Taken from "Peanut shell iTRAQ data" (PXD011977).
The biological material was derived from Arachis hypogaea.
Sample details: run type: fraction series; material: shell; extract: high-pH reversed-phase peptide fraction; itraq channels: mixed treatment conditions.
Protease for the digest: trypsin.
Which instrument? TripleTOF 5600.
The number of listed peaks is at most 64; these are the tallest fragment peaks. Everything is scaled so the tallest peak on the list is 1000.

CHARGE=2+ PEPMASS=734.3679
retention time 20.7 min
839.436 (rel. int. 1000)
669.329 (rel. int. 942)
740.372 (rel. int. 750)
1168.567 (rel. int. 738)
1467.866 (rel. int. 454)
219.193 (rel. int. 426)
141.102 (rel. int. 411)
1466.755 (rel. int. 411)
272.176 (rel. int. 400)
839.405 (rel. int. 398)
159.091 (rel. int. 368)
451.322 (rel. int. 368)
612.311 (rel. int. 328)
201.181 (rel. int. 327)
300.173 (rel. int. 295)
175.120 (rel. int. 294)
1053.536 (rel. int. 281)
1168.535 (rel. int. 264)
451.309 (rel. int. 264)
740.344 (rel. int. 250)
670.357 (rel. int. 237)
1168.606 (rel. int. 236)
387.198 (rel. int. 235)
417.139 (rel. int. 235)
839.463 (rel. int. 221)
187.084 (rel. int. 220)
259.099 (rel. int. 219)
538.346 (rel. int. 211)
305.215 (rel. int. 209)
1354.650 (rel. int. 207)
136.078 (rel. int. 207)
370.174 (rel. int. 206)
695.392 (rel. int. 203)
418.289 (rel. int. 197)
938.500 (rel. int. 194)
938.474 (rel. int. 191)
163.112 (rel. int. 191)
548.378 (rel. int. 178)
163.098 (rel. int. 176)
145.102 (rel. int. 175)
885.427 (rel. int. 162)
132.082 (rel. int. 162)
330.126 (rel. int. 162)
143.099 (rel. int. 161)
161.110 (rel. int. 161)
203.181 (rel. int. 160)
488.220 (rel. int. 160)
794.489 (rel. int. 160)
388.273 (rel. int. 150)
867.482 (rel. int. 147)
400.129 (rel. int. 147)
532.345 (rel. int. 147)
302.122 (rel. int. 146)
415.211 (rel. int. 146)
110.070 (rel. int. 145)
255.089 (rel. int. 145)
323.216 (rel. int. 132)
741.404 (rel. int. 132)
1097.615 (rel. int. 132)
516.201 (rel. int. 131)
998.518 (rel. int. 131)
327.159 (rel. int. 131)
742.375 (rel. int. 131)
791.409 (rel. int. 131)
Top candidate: LWDDVVAGPQPDR
Confidence in the match: very strong, 99%
Formula: C65H98N18O21
Theoretical neutral mass: 1466.7154 Da
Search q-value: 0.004
Observed mass: 1466.721 Da
Order taken from the database: P9-Q10, P11-D12
Interpreted peaks: 839.436 y8, 669.329 y6, 740.372 y7, 1168.567 y11, 272.176 a2, 159.091 imm. W, 612.311 y5, 300.173 b2, 175.120 y1, 1053.536 y10, 387.198 y3, 417.139 int(WDD), 1354.650 y12, 370.174 y3-NH3, 938.500 y9